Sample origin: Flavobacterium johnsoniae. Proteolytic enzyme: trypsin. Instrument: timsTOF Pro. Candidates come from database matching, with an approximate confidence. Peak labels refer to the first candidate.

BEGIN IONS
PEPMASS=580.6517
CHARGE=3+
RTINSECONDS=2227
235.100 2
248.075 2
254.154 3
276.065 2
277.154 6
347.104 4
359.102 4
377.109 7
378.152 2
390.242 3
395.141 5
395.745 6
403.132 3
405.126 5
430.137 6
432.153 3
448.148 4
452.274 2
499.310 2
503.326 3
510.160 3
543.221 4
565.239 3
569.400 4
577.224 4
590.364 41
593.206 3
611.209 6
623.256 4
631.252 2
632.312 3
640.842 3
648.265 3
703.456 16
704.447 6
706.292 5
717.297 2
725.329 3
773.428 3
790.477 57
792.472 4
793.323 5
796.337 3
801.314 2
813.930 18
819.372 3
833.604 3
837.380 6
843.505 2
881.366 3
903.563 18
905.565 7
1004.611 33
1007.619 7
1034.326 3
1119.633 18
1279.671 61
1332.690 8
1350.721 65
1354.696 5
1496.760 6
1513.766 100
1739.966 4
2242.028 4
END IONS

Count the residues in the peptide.
It contains 15 residues.

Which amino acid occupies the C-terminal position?
Arginine, R.

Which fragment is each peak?
y(4) (503.33), y(5) (590.36), y(6) (703.46), y(7) (790.48), y(7)(2+) (395.75), y(8) (903.56), y(9) (1004.61), y(10) (1119.63), y(11) (1279.67), y(12) (1350.72), y(13) (1513.77), y(14)(2+) (813.93), b(3) (390.24), b(7) (837.38), y(12)-H2O (1332.69), y(13)-NH3 (1496.76), b(7)-H2O (819.37), int C(cam)D (276.07), int LY (277.15), int AC(cam)D (347.10), int YAC(cam) (395.14), int AC(cam)DT (448.15)

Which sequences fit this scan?
ILYAC(cam)DTLSLSSIKR
Est. probability: 0.99